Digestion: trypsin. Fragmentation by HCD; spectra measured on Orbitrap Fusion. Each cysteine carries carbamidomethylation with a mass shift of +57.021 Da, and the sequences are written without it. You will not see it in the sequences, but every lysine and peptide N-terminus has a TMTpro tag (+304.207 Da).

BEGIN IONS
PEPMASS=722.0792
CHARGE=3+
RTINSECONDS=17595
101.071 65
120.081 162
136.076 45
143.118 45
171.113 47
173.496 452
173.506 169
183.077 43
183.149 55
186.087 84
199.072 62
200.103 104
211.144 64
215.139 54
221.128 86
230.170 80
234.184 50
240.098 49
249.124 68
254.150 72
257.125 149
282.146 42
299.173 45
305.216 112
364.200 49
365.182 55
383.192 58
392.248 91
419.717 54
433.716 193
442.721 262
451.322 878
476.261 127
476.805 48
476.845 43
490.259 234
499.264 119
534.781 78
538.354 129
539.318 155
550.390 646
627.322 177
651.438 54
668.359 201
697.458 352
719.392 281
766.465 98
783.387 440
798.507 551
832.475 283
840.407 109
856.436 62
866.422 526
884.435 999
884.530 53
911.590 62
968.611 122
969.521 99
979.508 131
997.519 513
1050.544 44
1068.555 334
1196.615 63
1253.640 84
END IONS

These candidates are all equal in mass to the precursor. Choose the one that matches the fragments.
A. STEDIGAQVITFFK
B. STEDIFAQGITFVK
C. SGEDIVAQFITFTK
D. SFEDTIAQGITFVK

SFEDTIAQGITFVK, choice D. Matching b and y ions: 2 for A, 11 for B, 2 for C and 15 for D.

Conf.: 99%
Assigned peaks: b5 884.435, y1 451.322, y2 550.390, y4 798.507, b5-18 866.422, b6 997.519, b4 783.387, y3 697.458, b7 1068.555, b3 668.359, imm F 120.081, b2 539.318, internal AQG 257.125, b6-18 979.508, y6 968.611, tag ion 305.216, internal AQ 200.103, a6 969.521, b1 392.248, internal TF-28 221.128, internal QG 186.087, b9 1253.640, internal TF 249.124, imm Q 101.071, b8 1196.615, y5 911.590, a5 856.436, internal TI 215.139, internal GI 171.113, internal QGI 299.173, internal GI-28 143.118, b7-18 1050.544